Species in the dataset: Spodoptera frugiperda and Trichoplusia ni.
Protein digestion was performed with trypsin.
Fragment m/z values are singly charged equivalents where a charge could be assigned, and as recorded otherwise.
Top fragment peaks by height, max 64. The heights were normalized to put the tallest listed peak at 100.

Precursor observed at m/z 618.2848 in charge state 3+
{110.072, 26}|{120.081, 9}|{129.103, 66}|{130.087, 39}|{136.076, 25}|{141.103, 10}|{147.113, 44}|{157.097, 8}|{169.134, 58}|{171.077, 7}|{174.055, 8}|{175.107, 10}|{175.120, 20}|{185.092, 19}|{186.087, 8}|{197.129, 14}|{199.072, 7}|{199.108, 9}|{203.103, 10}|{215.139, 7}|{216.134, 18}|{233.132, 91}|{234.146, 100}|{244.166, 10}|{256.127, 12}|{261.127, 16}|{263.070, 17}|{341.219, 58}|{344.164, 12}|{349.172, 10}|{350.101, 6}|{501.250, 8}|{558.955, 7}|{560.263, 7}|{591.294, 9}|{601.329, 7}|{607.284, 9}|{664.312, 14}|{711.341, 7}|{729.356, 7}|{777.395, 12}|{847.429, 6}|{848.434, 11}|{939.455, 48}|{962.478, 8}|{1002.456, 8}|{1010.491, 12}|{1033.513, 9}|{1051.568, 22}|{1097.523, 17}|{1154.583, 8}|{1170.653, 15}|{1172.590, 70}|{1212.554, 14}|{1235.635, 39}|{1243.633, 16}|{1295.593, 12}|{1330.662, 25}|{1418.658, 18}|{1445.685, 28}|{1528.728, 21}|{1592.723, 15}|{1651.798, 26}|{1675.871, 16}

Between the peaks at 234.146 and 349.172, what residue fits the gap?
Observed 115.026, residue mass 115.027, matched to aspartate (D).

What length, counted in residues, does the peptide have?
16 residues in total.

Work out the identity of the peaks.
147.113 -> y1 | 234.146 -> y2 | 349.172 -> y3 | 591.294 -> y5 | 1172.590 -> y10 | 1243.633 -> y11 | 1330.662 -> y12 | 1445.685 -> y13 | 1592.723 -> y14 | 261.127 -> b2 | 129.103 -> y1-H2O | 130.087 -> y1-NH3 | 216.134 -> y2-H2O | 1154.583 -> y10-H2O | 1528.728 -> y14-CH4SO | 197.129 -> b2-CH4SO | 344.164 -> b3-CH4SO | 233.132 -> a2 | 350.101 -> internal M(ox)DS | 711.341 -> internal PVNRDE

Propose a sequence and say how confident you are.
M(ox)IM(ox)DSAPVNRDELDSK
Reliability: secure, 99%

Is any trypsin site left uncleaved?
1 skipped, after R10.

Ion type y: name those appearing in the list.
y1, y2, y3, y5, y10, y11, y12, y13 and y14.

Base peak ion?
m/z 234.146: y2, the last 2 residues (SK), charge 1+.